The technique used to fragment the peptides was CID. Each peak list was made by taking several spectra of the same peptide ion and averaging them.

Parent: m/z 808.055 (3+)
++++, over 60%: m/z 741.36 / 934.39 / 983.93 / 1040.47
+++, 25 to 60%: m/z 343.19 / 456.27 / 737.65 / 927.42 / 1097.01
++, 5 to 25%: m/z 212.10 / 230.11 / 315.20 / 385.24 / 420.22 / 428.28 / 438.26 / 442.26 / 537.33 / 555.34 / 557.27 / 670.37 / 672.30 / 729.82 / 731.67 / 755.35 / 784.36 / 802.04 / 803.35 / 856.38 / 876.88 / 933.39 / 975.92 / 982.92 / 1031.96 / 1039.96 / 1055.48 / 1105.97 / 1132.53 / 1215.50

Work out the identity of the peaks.
- 420.22: y3 +WSK
- 557.27: y4 +H
- 741.36: y6 +PS
- 856.38: y7 +D
- 927.42: y8 +A
- 1055.48: y9 +Q
- 1215.50: y10 +C[Carbamidomethyl]
- 672.30: y11(2+) +K
- 729.82: y12(2+) +D
- 803.35: y13(2+) +F
- 876.88: y14(2+) +F
- 934.39: y15(2+) +D
- 983.93: y16(2+) +V
- 1040.47: y17(2+) +L
- 1097.01: y18(2+) +L
- 731.67: y18(3+)
- 1132.53: y19(2+) +A
- 755.35: y19(3+)
- 784.36: y20(3+) +S
- 230.11: b3 +ASA
- 343.19: b4 +L
- 456.27: b5 +L
- 555.34: b6 +V
- 670.37: b7 +D
- 1031.96: y17-NH3(2+)
- 212.10: b3-H2O
- 438.26: b5-H2O
- 537.33: b6-H2O
- 315.20: a4
- 428.28: a5
- 802.04: prec-H2O(3+)
- 385.24: internal-SALL

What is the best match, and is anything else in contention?
* ASALLVDFFDKC[Carbamidomethyl]QADPSHWSK | 99%